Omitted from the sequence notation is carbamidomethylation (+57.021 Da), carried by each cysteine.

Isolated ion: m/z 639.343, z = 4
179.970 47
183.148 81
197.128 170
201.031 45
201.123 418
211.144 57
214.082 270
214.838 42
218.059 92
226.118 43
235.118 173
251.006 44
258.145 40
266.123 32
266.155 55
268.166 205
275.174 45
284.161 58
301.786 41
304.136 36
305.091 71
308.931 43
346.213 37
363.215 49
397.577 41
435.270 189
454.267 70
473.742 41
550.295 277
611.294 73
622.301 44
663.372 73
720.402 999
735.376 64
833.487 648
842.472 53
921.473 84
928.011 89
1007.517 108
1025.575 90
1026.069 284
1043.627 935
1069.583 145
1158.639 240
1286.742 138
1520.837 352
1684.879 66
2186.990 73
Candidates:
#1 SLGCSPVAVYPHKDPILGLDLFR [99%]
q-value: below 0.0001
Organism: Sordaria macrospora
Measured neutral mass: 2553.343 Da
Order not fixed by the main ion series: S1-L2, C4-S5, P6-V9, P11-H12, P15-I16, L21-R23
Fragment annotation:
  183.15 PI-CO internal
  197.13 PV internal
  201.12 b2
  211.14 PI internal
  218.06 GC internal
  235.12 PH internal
  258.15 b3
  268.17 PVA internal
  284.16 SPV internal
  305.09 GCS internal
  363.22 PHK internal
  435.27 y3
  454.27 KDPI internal
  550.30 y4
  663.37 y5
  720.40 y6
  833.49 y7
  842.47 y14++
  1025.58 y18++
  1043.63 y9
  1158.64 y10
  1286.74 y11
  1520.84 y13

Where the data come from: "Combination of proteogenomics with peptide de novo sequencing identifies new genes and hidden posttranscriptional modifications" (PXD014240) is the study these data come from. The sample originates from Sordaria macrospora. Cleaved with trypsin.